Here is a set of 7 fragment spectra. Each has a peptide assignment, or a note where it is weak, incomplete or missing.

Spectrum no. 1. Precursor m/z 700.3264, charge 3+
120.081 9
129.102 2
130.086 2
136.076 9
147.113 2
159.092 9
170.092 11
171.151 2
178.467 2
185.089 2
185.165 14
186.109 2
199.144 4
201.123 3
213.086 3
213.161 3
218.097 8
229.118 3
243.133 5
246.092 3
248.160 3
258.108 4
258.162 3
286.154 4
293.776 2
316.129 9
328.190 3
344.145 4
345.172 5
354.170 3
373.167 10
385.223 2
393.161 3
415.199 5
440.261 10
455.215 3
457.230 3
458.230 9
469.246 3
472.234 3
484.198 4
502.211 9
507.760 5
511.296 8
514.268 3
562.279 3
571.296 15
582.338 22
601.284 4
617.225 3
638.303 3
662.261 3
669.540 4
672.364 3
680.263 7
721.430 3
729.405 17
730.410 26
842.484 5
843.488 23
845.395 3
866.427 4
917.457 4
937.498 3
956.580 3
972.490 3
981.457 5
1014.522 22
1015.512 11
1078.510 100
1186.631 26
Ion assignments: 120.081 = imm. F; 129.102 = y1-18; 130.086 = y1-17; 147.113 = y1; 218.097 = a2; 246.092 = b2; 248.160 = y2; 393.161 = b3; 617.225 = internal-PDM[+15.9949]QE; 662.261 = b6-18; 680.263 = b6; 845.395 = y15-17^2+; 866.427 = y7; 917.457 = y8-64; 981.457 = y8; 1078.510 = y9
ID: NMFTDAIEVPDM[+15.9949]QELTTK
Chance of being right: 90%
Runners-up: none
Modified residues: oxidation on M12 | Monoisotopic mass: 2097.9599 Da | Explained intensity: 30% | Protein: Synapse-associated protein of 47 kDa isoform X1 (LOC113501673, A0A7E5WDZ5) | Residues the ladder does not order: N1-M2, T4-A6, I7-V9, M12-T16

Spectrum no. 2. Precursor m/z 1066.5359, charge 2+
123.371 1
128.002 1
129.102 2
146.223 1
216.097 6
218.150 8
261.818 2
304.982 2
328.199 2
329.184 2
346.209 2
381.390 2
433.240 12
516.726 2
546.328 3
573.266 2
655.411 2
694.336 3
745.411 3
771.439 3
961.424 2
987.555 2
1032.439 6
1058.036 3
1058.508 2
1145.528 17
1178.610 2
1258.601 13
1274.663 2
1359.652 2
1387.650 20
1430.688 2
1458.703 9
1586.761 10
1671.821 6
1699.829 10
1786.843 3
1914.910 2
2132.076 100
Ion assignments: 129.102 = y1-18; 216.097 = b2; 218.150 = y2; 328.199 = y3-18; 329.184 = y3-17; 346.209 = y3; 433.240 = y4; 516.726 = b9^2+; 546.328 = y5; 573.266 = b10^2+; 694.336 = b12^2+; 745.411 = y7; 771.439 = y14^2+; 987.555 = y9; 1032.439 = b9; 1058.036 = precursor-17^2+; 1145.528 = b10; 1258.601 = b11; 1359.652 = a12; 1387.650 = b12; 1430.688 = a13; 1458.703 = b13; 1586.761 = b14; 1699.829 = b15; 1786.843 = b16; 1914.910 = b17; 2132.076 = precursor
ID: TNMEDDRVAILEAQLSQAK
Chance of being right: 99%
Runners-up: none
Modified residues: none | Monoisotopic mass: 2131.0579 Da | Explained intensity: 91% | Residues the ladder does not order: T1-N2, M3-D5, D6-A9, A18-K19

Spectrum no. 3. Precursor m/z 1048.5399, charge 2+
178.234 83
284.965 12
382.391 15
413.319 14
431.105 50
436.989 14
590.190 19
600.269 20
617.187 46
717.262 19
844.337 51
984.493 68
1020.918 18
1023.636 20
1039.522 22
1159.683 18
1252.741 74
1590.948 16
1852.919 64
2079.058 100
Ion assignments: 600.269 = b5; 844.337 = b7; 1023.636 = y9; 1039.522 = precursor-18^2+; 1252.741 = y12; 1852.919 = b17
ID: AQREDEDSAAPATLLQRPK
Chance of being right: 60%
Runners-up: none

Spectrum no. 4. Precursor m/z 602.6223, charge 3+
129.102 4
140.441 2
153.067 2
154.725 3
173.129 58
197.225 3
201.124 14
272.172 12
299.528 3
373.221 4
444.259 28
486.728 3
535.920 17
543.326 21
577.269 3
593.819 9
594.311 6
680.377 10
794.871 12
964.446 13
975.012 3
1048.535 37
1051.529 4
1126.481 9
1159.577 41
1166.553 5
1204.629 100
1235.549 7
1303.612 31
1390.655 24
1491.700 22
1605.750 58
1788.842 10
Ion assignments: 173.129 = a2; 201.124 = b2; 272.172 = y2; 373.221 = y3; 444.259 = y4; 535.920 = y14^3+; 543.326 = y5; 680.377 = y6; 794.871 = y14-17^2+; 1051.529 = y9; 1126.481 = b10; 1166.553 = y10; 1303.612 = y11; 1390.655 = y12; 1491.700 = y13; 1605.750 = y14
ID: SINTSHDEQNHVATPR
Chance of being right: 99%
Runners-up: none
Modified residues: none | Monoisotopic mass: 1804.8452 Da | Explained intensity: 57% | Protein: Disks large-associated protein 5 (LOC113498094, A0A7E5VZM5) | Residues the ladder does not order: S1-I2, E8-N10, P15-R16

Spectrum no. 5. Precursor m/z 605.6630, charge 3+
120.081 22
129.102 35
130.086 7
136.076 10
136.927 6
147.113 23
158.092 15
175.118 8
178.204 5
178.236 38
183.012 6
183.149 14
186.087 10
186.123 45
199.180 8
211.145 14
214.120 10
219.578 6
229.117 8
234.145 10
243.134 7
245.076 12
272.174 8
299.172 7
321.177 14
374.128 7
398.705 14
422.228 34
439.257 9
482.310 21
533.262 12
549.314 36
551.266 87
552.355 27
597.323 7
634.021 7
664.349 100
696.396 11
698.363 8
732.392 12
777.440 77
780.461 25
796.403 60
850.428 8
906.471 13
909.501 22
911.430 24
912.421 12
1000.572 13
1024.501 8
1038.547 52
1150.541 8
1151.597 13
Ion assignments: 129.102 = y1-18; 130.086 = y1-17; 147.113 = y1; 183.149 = internal-PI-28; 186.123 = a2; 211.145 = internal-PI; 214.120 = b2; 229.117 = internal-ID; 234.145 = y2; 243.134 = internal-EL; 245.076 = internal-DE; 321.177 = y3; 422.228 = y4; 439.257 = internal-PIID; 533.262 = y5-18; 551.266 = y5; 552.355 = b5; 664.349 = y6; 777.440 = y7; 780.461 = b7; 906.471 = y8; 909.501 = b8; 1038.547 = b9; 1150.541 = y10
ID: NVKPIIDEELIETSSK
Chance of being right: 99%
Runners-up: none
Modified residues: none | Monoisotopic mass: 1813.9673 Da | Explained intensity: 62% | Protein: U3 small nucleolar RNA-associated protein 14 homolog B (LOC113507675, A0A7E5WZR5) | Residues the ladder does not order: N1-V2, K3-I5

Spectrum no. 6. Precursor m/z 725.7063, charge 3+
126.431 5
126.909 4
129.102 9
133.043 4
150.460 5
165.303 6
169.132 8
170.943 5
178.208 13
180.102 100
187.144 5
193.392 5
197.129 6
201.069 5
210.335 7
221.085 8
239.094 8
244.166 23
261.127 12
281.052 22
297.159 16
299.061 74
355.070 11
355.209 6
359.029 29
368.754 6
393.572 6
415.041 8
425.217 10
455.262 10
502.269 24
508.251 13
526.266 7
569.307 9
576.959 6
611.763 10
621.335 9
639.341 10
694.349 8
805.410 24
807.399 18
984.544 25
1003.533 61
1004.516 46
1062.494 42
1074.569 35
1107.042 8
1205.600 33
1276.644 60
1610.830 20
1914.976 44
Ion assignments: 129.102 = y1-18; 197.129 = b2-64; 244.166 = y2; 261.127 = b2; 425.217 = internal-PAQQ; 455.262 = y4; 502.269 = y9^2+; 526.266 = internal-PAQQT; 569.307 = y5; 621.335 = b6-64; 639.341 = internal-PAQQTI; 807.399 = y7; 1003.533 = y9; 1074.569 = y10; 1205.600 = y11; 1276.644 = y12; 1914.976 = y18
ID: IM[+15.9949]PAQQTIAMAPVTHNPNPK
Chance of being right: 90%
Runners-up: none
Modified residues: oxidation on M2 | Monoisotopic mass: 2174.0976 Da | Explained intensity: 40% | Protein: HEAT repeat-containing protein 6 (LOC113499079, A0A7E5W3L4) | Residues the ladder does not order: I1-M2, P3-I8, P12-V13, T14-H15, P17-N18, P19-K20

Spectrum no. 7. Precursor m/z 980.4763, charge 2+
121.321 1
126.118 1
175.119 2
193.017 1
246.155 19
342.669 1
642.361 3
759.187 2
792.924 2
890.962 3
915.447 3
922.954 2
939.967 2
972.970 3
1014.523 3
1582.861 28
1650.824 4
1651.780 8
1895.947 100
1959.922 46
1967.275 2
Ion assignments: 175.119 = y1; 246.155 = y2; 642.361 = y11^2+; 890.962 = y16-64^2+; 915.447 = y8; 922.954 = y16^2+; 1014.523 = y9; 1582.861 = y14
ID: DM[+15.9949]DGLEIRVPETINDAR
Chance of being right: 90%
Runners-up: none
Modified residues: oxidation on M2 | Monoisotopic mass: 1958.9368 Da | Explained intensity: 27% | Protein: Adrenodoxin-like (LOC113492249, A0A7E5VAX6) | Residues the ladder does not order: M2-D3, G4-E6, I7-R8, P10-D15

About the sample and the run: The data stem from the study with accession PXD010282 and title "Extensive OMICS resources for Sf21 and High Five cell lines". The study's record names Spodoptera frugiperda and Trichoplusia ni. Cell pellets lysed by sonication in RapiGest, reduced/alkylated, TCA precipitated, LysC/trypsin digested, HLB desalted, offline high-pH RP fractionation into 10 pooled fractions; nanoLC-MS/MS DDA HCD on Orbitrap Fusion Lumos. The proteins were cleaved with trypsin. The software merged each recognised isotope cluster into one peak at charge 1.